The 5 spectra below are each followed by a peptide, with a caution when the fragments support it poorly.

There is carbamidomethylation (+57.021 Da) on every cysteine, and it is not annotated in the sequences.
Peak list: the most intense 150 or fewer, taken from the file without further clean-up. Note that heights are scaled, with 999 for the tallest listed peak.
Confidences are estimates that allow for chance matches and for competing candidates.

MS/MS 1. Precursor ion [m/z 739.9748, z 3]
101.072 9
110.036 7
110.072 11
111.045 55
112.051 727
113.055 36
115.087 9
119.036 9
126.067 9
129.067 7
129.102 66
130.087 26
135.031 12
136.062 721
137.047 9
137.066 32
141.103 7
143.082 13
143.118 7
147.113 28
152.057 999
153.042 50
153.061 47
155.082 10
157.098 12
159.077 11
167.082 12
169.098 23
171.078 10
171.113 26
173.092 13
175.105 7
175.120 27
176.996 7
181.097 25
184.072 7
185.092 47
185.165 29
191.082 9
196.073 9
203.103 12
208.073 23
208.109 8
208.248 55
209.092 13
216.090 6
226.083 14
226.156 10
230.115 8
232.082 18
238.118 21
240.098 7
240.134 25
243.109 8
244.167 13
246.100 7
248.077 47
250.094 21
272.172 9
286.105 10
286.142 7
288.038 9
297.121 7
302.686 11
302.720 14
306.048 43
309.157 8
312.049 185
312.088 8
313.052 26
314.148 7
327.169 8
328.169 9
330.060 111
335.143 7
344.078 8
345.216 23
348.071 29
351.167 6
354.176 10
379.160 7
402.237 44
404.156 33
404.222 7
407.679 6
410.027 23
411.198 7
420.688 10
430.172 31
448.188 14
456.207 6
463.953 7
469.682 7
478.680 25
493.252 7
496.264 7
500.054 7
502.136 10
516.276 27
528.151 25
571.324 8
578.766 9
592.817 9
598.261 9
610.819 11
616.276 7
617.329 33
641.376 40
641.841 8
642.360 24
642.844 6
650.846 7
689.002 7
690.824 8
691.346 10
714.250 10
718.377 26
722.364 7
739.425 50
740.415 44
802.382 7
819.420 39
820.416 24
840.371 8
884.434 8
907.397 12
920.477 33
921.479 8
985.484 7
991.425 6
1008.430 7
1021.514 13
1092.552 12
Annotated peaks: 147.113 y1, 244.167 y2, 302.686 y5++, 985.484 y8, 493.252 y8++, 129.102 y1-H2O, 130.087 y1-NH3, 226.156 y2-H2O, 101.072 imm Q, 110.072 imm H
Best hit: DS(ph)GYGASGGSGGQAHDEFGRPK selected as M+1 15%; else DSGY(ph)GASGGSGGQAHDEFGRPK selected as M+1 15%; else DSGYGAS(ph)GGSGGQAHDEFGRPK selected as M+1 10%; else DSGYGASGGS(ph)GGQAHDEFGRPK selected as M+1 5%
The site of the modification is ambiguous.

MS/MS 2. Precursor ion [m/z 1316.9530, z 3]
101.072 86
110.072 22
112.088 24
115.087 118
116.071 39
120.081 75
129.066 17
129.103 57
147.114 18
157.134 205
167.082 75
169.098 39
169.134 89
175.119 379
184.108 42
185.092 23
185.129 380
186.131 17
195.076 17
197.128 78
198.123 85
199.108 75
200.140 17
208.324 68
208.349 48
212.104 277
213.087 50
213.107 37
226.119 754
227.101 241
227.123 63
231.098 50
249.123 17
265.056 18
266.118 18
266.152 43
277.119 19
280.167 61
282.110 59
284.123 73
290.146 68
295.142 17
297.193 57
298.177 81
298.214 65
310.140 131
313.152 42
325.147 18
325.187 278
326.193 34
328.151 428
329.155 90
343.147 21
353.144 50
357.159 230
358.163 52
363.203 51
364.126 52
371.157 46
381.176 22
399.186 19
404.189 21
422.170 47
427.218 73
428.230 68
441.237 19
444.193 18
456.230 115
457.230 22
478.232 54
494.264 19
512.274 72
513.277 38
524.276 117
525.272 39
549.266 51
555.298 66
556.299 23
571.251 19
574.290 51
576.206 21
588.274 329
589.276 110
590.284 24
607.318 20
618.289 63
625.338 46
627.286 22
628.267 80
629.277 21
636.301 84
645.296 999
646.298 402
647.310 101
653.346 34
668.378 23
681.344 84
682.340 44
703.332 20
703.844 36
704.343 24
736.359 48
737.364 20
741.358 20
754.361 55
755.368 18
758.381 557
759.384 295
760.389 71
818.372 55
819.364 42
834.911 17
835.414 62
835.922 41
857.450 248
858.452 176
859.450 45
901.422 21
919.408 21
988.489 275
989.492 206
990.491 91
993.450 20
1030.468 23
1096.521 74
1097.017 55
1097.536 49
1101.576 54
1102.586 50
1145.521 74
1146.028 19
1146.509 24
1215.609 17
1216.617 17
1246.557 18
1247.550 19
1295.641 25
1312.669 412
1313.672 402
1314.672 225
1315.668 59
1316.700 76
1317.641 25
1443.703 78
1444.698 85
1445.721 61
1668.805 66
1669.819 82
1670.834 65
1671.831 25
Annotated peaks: -
Best hit: not identified

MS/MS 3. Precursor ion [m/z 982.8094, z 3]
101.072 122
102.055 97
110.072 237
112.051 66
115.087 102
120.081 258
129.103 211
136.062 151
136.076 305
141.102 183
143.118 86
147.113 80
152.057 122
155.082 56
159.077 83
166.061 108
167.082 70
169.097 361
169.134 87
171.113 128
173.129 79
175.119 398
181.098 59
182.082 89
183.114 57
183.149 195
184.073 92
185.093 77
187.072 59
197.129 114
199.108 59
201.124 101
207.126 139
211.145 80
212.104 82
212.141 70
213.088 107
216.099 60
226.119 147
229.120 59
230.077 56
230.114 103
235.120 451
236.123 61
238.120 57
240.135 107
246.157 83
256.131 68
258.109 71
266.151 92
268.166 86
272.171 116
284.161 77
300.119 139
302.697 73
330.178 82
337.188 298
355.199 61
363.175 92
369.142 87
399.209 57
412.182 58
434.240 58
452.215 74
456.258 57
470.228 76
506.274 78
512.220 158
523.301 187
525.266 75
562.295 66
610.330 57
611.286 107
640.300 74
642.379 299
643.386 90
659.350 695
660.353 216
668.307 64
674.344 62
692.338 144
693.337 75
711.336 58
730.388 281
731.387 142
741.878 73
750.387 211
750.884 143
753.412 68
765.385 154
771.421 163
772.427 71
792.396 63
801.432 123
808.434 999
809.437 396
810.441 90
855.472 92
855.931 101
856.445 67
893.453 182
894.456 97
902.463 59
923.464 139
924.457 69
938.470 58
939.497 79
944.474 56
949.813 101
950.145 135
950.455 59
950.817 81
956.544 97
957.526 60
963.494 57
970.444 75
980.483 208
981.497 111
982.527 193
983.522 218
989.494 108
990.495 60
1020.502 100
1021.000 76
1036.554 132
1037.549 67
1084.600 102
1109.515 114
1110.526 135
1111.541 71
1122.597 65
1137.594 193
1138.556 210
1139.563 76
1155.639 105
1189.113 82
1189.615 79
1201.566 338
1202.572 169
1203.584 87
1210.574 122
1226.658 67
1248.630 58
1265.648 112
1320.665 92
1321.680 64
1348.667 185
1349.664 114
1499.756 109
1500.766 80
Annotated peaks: 175.119 y1, 434.240 y4, 562.295 y6, 659.350 y7, 330.178 y7++, 730.388 y8, 893.453 y9, 980.483 y10, 1109.515 y11, 1210.574 y12, 1189.113 y23++, 171.113 b2, 470.228 b5-H3PO4, 143.118 a2, 102.055 imm E, 136.076 imm Y, 660.353 y7 M+1, 731.387 y8 M+1, 894.456 y9 M+1, 1110.526 y11 M+1, 1189.615 y23++ M+1
Best hit: LGTDT(ph)PPVRPVSAYSLTESYAPGAGTTR selected as M+2 70%; else LGT(ph)DTPPVRPVSAYSLTESYAPGAGTTR selected as M+2 15%
The site of the modification is ambiguous.
Probably co-isolated: GRDNS(ph)VGSQSPAPLPHQTLDPTSPPGPR/3 at m/z 982.47, with 272.171 y2, 523.301 y5, 610.330 y6, 808.434 y8, 923.464 y9, 1137.594 y11, 1265.648 y12, 1499.756 y14

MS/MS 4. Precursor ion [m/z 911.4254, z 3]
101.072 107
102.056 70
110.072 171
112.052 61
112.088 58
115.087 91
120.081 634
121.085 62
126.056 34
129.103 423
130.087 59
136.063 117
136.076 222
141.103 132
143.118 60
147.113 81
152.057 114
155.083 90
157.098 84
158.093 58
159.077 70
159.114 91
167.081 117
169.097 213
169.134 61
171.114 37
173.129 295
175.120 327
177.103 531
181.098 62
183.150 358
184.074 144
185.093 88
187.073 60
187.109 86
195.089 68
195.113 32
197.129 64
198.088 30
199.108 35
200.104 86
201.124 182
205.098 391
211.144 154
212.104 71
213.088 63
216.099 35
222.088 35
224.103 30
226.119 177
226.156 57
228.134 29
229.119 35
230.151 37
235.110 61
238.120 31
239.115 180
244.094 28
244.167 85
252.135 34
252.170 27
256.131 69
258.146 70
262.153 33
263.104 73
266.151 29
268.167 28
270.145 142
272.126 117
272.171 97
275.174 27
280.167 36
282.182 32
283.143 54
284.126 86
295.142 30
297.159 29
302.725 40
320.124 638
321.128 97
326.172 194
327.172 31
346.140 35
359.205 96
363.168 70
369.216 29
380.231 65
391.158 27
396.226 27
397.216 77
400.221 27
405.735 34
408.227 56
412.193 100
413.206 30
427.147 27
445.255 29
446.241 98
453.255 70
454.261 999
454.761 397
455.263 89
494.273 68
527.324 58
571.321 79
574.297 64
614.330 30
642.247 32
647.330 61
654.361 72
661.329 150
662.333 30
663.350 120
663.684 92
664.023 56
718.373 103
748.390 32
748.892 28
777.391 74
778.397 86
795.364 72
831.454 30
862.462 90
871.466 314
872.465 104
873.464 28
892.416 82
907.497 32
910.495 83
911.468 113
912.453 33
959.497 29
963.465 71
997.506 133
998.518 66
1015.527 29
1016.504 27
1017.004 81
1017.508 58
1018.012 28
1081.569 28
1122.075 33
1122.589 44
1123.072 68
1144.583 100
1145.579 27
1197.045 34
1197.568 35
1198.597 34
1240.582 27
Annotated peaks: 175.120 y1, 262.153 y2, 359.205 y3, 446.241 y4, 574.297 y5, 661.329 y6, 871.466 y8, 205.098 b2, 320.124 b3, 158.093 y1-NH3, 997.506 y10-H3PO4, 1144.583 y11-H3PO4, 959.497 y19-H3PO4++, 1017.004 y20-H3PO4++, 1122.075 y22-H3PO4++, 1197.568 y23-H2O++, 177.103 a2, 272.126 SPS internal, 282.182 APL internal, 284.126 DAP internal, 326.172 PLD internal, 413.206 PLDS internal, 101.072 imm Q, 112.088 imm R-NH3, 120.081 imm F, 121.085 imm F M+1, 321.128 b3 M+1, 327.172 PLD internal M+1, 662.333 y6 M+1, 872.465 y8 M+1, 873.464 y8 M+2, 998.518 y10-H3PO4 M+1, 1017.508 y20-H3PO4++ M+1, 1018.012 y20-H3PO4++ M+2, 1145.579 y11-H3PO4 M+1
Best hit: GFDAPLDSTGLDATKFGS(ph)PISQSPSR selected as M+1 90%

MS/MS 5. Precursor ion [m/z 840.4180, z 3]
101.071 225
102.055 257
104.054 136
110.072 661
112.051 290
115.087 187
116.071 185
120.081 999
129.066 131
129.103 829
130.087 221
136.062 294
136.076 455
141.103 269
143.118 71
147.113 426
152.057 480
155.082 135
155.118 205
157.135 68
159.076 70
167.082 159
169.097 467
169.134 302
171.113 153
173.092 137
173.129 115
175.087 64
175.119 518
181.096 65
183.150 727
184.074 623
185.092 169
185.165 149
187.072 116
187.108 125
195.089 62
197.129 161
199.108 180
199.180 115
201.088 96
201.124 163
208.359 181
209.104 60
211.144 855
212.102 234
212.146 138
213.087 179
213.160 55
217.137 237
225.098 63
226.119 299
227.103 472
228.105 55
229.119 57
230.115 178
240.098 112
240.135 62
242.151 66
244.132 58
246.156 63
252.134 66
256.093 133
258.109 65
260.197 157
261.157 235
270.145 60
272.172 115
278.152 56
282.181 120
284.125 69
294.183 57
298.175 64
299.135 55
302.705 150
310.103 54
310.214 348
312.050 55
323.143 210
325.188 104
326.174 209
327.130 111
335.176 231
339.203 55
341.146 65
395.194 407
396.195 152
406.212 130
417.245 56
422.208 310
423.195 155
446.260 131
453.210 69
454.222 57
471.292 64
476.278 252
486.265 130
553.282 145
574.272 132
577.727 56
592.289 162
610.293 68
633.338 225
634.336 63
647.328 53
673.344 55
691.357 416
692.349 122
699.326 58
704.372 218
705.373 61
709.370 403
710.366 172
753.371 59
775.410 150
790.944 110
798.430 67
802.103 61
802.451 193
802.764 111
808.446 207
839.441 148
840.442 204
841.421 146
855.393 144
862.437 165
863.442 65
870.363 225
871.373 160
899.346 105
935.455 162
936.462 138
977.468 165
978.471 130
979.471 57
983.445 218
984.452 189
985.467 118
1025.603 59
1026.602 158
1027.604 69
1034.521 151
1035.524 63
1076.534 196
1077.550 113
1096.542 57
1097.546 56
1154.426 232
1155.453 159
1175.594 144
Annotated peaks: 147.113 y1, 261.157 y2, 417.245 y4, 195.089 b2, 323.143 b3, 422.208 b4, 610.293 b6, 709.370 b7, 935.455 b9, 1034.521 b10, 129.103 y1-H2O, 130.087 y1-NH3, 244.132 y2-NH3, 486.265 y5-H3PO4, 633.338 y6-H3PO4, 704.372 y7-H3PO4, 775.410 y8-H3PO4, 855.393 y8-H2O, 862.437 y9-H3PO4, 977.468 y10-H3PO4, 1076.534 y11-H3PO4, 1175.594 y12-H3PO4, 592.289 b6-H2O, 691.357 b7-H2O, 692.349 b7-NH3, 395.194 b8-NH3++, 212.102 SAA-H2O internal, 230.115 SAA internal, 298.175 TVP internal, 310.214 VPL internal, 101.071 imm Q, 102.055 imm E, 110.072 imm H, 120.081 imm F, 634.336 y6-H3PO4 M+1, 705.373 y7-H3PO4 M+1, 863.442 y9-H3PO4 M+1, 936.462 b9 M+1, 978.471 y10-H3PO4 M+1, 979.471 y10-H3PO4 M+2, 1035.524 b10 M+1
Best hit: GHQVSTVPEVPLVVDSAAFS(ph)GVNK selected as M+2 99%

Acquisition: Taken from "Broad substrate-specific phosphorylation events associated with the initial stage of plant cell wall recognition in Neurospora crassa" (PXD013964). Sample: Neurospora crassa. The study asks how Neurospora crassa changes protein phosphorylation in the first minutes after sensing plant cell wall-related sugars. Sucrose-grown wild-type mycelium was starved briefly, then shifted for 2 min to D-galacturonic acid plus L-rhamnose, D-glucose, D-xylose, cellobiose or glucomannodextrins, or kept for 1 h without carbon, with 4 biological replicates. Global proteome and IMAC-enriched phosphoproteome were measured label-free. Proteins were cut into peptides with trypsin. Note that the instrument was Q Exactive.